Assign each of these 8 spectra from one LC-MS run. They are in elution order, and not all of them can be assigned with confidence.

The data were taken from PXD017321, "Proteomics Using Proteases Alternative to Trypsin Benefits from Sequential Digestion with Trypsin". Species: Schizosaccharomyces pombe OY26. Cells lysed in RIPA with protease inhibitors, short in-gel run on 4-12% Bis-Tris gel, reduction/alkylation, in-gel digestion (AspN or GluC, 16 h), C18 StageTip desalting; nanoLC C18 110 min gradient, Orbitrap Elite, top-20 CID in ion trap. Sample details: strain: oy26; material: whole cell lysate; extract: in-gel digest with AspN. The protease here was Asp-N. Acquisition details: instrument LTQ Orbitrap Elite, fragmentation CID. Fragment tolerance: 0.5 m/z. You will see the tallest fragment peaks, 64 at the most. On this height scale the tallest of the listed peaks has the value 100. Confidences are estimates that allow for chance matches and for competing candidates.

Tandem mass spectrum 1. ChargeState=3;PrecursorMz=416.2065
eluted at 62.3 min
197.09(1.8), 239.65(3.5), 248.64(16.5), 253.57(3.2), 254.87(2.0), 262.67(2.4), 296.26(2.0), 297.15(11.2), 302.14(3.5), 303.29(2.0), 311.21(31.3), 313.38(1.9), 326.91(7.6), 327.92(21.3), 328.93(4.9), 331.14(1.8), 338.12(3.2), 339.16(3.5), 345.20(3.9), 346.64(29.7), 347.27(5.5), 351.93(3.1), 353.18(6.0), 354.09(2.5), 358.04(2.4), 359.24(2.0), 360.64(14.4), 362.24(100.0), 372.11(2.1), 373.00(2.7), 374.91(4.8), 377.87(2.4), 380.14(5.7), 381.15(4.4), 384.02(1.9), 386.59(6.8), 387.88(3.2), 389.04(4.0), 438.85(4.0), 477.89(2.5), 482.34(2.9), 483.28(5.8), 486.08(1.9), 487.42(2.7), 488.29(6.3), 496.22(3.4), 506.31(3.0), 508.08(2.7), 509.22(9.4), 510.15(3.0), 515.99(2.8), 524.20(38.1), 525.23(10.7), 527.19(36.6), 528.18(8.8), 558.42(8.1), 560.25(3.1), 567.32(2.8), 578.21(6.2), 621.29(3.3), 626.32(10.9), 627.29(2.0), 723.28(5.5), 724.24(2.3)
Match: DTHGLPVEHEI - 0.99
Calculated mass: 1245.5990 Da
Source protein: Isoleucine--tRNA ligase, cytoplasmic (irs1, O13651)
Protein's organism: Schizosaccharomyces pombe
Order not fixed by the main ion series: D1-L5, E8-E10
Interpreted peaks: 362.24 [y6^2]; 524.20 [b5]; 527.19 [y4]; 311.21 [b6^2]; 360.64 [b7^2]; 626.32 [y5]; 525.23 [b5 iso1]; 509.22 [y4-18]; 528.18 [y4 iso1]; 558.42 [b10^2]; 723.28 [y6]; 621.29 [b6]; 510.15 [y4-18 iso1]; 724.24 [y6 iso1]; 627.29 [y5 iso1]

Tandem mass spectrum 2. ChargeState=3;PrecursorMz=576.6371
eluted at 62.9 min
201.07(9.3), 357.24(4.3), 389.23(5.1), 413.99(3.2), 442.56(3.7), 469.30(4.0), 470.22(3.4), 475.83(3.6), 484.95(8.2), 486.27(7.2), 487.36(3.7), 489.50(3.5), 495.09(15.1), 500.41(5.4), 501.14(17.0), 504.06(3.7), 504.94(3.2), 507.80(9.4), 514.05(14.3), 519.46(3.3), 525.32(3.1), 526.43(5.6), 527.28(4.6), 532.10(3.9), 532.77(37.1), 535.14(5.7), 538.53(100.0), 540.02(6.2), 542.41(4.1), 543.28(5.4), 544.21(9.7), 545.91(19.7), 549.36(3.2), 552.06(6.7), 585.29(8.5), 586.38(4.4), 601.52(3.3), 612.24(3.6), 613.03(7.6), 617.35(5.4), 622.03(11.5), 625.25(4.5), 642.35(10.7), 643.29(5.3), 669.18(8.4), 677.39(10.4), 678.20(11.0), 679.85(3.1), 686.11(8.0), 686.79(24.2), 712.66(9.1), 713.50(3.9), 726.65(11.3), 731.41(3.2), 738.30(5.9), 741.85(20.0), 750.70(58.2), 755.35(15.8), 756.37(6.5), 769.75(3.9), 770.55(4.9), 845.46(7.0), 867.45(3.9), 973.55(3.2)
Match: DIKEVPYKIVEHSNG - 0.99
Calculated mass: 1726.8890 Da
Source protein: Iron-sulfur cluster biogenesis chaperone, mitochondrial (ssc1, P22774)
Protein's organism: Schizosaccharomyces pombe
Order not fixed by the main ion series: P6-Y7, E11-H12, S13-G15
Interpreted peaks: 538.53 [y14^3]; 750.70 [y13^2]; 686.79 [y12^2]; 755.35 [y7]; 622.03 [y11^2]; 726.65 [b12^2]; 642.35 [y6]; 677.39 [y12-18^2]; 544.21 [b9^2]; 201.07 [a2]; 585.29 [b5]; 484.95 [b12^3]; 486.27 [b4]; 845.46 [b7]; 756.37 [y7 iso1]; 543.28 [y5]; 643.29 [y6 iso1]; 625.25 [y6-17]; 586.38 [b5 iso1]; 357.24 [b3]; 973.55 [b8]

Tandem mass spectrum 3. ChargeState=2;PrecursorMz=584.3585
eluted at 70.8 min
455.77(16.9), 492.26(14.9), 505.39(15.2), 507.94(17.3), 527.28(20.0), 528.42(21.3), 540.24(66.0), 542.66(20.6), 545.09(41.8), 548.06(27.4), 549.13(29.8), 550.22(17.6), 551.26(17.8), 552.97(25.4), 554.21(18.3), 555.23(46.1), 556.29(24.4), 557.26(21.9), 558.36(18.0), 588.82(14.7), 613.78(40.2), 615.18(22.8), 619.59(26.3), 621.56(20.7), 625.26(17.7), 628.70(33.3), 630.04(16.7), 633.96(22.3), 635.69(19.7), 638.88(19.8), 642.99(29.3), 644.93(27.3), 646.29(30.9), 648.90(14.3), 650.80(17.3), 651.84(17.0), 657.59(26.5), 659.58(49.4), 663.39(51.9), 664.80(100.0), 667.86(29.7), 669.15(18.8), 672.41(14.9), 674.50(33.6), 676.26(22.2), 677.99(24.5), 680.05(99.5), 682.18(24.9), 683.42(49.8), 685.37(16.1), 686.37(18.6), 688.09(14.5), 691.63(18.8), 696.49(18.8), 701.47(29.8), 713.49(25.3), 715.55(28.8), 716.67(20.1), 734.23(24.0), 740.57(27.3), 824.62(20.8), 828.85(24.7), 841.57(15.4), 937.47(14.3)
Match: VQAKIAPSLLAG - 0.40
Interpreted peaks: 540.24 [b5]

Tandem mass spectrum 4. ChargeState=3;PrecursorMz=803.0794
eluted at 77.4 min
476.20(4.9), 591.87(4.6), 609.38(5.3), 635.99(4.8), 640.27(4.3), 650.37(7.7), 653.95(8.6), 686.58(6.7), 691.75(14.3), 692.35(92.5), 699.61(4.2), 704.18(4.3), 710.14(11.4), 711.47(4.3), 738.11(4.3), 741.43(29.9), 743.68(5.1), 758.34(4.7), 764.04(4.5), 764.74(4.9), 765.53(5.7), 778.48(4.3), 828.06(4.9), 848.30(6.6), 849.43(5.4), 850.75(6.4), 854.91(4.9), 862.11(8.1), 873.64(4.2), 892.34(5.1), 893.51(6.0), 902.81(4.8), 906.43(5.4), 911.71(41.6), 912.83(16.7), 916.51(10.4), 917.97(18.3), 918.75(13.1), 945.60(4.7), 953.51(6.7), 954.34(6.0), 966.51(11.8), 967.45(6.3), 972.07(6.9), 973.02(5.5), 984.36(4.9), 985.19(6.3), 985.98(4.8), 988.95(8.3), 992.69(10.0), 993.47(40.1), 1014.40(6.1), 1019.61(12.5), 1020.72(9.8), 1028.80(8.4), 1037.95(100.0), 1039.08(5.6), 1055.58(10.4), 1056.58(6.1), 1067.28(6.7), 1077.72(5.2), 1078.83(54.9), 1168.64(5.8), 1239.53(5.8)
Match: DAFPAAHVNGC[+57.0215]VLYNKGKIVYA - 0.99
Calculated mass: 2406.2154 Da
Source protein: Uncharacterized hydrolase C25B8.12c (SPAC25B8.12c, Q9UTA6)
Protein's organism: Schizosaccharomyces pombe
Order not fixed by the main ion series: D1-A2, V8-V12, G17-K18, V20-A22
Interpreted peaks: 1037.95 [y19^2]; 692.35 [y19^3 or b7-18]; 741.43 [y20^3]; 917.97 [y16^2]; 1019.61 [b19-18^2]; 710.14 [b7]; 1055.58 [y9]; 1028.80 [b19^2]; 988.95 [y18^2]; 650.37 [y6]; 972.07 [b18^2]; 953.51 [y17^2]; 1056.58 [y9 iso1]; 1239.53 [b12]; 1168.64 [y10]; 906.43 [b9-17]; 758.34 [b14^2]; 778.48 [y7]

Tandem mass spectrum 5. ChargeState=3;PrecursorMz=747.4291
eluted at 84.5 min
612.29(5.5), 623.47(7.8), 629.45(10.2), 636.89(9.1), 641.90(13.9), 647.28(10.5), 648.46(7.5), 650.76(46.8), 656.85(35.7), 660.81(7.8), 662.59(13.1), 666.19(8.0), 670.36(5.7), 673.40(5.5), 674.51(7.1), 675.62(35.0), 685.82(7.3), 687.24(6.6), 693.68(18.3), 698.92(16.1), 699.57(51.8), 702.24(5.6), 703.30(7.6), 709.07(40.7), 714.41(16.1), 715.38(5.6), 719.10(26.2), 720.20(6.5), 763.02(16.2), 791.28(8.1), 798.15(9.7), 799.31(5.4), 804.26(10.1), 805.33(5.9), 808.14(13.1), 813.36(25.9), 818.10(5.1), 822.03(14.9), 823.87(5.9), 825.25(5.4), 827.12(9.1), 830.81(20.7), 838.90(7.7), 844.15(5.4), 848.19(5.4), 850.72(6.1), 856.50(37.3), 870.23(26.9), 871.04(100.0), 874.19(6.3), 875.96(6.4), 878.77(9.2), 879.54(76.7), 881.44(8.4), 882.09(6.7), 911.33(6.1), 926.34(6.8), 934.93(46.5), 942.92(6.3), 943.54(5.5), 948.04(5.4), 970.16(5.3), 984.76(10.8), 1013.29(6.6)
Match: DVVYRPRLNPILSTDKVGVV - 0.90
Calculated mass: 2239.2689 Da
Source protein: Protein pim1 (pim1, P28745)
Protein's organism: Schizosaccharomyces pombe
Order not fixed by the main ion series: D1-I11, S13-T14, D15-K16, V17-G18
Interpreted peaks: 934.93 [b16^2]; 675.62 [b18^3]; 719.10 [b12^2]; 813.36 [b14^2]; 662.59 [b11^2]

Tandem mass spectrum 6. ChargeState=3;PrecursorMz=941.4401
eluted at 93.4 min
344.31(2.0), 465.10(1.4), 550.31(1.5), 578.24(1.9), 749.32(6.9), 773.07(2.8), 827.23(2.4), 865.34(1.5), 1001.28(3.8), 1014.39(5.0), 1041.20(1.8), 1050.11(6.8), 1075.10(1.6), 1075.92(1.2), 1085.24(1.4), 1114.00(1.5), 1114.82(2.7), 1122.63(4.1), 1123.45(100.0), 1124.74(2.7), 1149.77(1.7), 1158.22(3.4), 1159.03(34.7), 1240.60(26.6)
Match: DDIYAPFTNEEESSKFKEMLTKAE - 0.60
Interpreted peaks: 1123.45 [y19^2]; 1159.03 [y20^2]; 1122.63 [b19-18^2]; 773.07 [y20^3]; 827.23 [y21^3]; 344.31 [b3]; 578.24 [b5]

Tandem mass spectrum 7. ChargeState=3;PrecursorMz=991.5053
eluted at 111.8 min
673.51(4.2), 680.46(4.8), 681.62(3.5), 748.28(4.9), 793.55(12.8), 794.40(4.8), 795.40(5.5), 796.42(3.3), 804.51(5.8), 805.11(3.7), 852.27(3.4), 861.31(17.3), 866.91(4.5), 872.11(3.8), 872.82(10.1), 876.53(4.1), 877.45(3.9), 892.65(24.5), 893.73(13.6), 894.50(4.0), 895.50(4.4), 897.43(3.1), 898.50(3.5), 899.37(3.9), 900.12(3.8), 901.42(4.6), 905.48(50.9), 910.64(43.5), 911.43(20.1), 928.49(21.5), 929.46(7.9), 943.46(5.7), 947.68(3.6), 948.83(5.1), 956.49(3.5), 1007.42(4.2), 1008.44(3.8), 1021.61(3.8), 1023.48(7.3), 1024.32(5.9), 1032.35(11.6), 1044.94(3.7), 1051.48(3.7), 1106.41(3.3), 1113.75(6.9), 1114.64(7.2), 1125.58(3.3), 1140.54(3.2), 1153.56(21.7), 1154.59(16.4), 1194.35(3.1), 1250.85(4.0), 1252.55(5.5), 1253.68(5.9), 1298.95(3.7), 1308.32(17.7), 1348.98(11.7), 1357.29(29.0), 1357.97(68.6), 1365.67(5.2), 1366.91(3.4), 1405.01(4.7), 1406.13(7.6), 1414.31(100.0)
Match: DFSYKSSIPIDKLLLVENYC[+57.0215]NNVIQ - 0.90
Calculated mass: 2971.5001 Da
Source protein: Alanine--tRNA ligase (ala1, O13914)
Protein's organism: Schizosaccharomyces pombe
Order not fixed by the main ion series: D1-I8, P9-D11, K12-L14, E17-N18, C20-V23, I24-Q25
Interpreted peaks: 905.48 [b23^3]; 910.64 [b16^2]; 1357.29 [b23^2]; 1153.56 [y9]; 928.49 [b8]; 861.31 [b15^2]; 1154.59 [y9 iso1]; 1032.35 [b18^2]; 929.46 [b8 iso1]; 1113.75 [b19^2]; 1253.68 [b11]; 804.51 [b14^2]; 1252.55 [y10]; 1365.67 [y11]

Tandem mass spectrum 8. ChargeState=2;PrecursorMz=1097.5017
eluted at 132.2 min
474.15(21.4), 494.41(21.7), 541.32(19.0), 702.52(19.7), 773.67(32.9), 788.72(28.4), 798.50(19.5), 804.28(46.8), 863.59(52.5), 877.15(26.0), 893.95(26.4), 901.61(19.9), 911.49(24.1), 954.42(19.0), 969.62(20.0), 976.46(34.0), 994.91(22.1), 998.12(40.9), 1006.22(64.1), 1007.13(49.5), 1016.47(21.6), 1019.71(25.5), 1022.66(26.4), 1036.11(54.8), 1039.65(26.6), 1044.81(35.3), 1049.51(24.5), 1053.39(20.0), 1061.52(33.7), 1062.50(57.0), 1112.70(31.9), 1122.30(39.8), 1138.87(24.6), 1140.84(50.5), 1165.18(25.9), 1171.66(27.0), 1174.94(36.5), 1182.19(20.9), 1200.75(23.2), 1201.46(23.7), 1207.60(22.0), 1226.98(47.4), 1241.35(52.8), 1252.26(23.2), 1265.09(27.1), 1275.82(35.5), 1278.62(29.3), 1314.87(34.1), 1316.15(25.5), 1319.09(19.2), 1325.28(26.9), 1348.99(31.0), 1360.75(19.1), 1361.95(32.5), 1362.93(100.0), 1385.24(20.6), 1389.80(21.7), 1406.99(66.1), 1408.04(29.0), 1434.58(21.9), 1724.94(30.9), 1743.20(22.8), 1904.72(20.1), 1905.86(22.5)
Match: DIDNTGTYLWNIATYYEAA - 0.55
Interpreted peaks: 1314.87 [y11]; 1201.46 [y10]; 1905.86 [b16 iso1]; 1904.72 [b16]; 901.61 [y8]; 541.32 [b5-18]